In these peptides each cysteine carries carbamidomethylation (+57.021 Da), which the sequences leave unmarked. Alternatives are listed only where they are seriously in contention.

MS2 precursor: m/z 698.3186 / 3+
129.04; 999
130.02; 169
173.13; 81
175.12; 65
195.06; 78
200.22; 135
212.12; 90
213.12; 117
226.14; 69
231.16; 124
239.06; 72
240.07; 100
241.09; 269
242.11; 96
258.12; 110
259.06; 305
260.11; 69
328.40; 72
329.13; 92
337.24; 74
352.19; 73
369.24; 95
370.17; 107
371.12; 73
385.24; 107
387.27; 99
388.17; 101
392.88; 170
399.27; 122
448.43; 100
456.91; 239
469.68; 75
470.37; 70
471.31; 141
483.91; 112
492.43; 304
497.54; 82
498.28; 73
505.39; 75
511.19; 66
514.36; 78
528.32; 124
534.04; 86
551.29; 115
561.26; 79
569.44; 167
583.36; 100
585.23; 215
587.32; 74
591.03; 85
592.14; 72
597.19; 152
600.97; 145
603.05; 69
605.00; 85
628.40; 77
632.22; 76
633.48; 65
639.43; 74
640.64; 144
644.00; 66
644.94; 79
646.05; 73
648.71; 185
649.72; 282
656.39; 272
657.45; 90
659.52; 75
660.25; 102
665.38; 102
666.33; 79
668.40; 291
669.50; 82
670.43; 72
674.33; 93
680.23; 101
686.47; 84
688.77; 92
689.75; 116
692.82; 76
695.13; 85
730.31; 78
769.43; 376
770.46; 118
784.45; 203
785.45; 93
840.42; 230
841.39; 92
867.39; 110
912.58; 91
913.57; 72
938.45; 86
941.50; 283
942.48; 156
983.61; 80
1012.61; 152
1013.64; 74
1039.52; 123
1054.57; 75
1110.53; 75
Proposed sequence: KQQEAAQQAATATAS[Phospho]EHSR - 95%
Modifications: phosphorylation on S15 | Monoisotopic mass: 2091.9335 Da | Error: +0.2 ppm | Bond coverage: 15 of 18 | Protein match: Sodium channel protein type 1 subunit alpha (SCN1A, P35498) | Protein positions: 453-471 | Protein's organism: Homo sapiens | Order taken from the database: K1-Q2, T13-A14, H17-S18
Peak assignments: 129.04 b2 2+; 175.12 y1; 385.24 b3; 392.88 b7 2+; 399.27 y3; 456.91 b8 2+; 469.68 y8 2+; 492.43 b9 2+; 514.36 b4; 528.32 y4; 585.23 b5; 597.19 y5-H3PO4; 605.00 b12-H2O 2+; 628.40 a6; 639.43 b6-NH3; 656.39 b6; 657.45 b6 isotope; 668.40 y6-H3PO4; 669.50 y6-H3PO4 isotope; 695.13 y5; 769.43 y7-H3PO4; 770.46 y7-H3PO4 isotope; 784.45 b7; 785.45 b7 isotope; 840.42 y8-H3PO4; 841.39 y8-H3PO4 isotope; 867.39 y7; 912.58 b8; 938.45 y8; 941.50 y9-H3PO4; 942.48 y9-H3PO4 isotope; 983.61 b9; 1039.52 y9; 1054.57 b10; 1110.53 y10

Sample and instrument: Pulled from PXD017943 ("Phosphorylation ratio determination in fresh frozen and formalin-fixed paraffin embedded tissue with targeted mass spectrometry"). The sample was prepared from Homo sapiens. For these measurements the instrument was Orbitrap Fusion Lumos. Fragment tolerance: 0.5 m/z.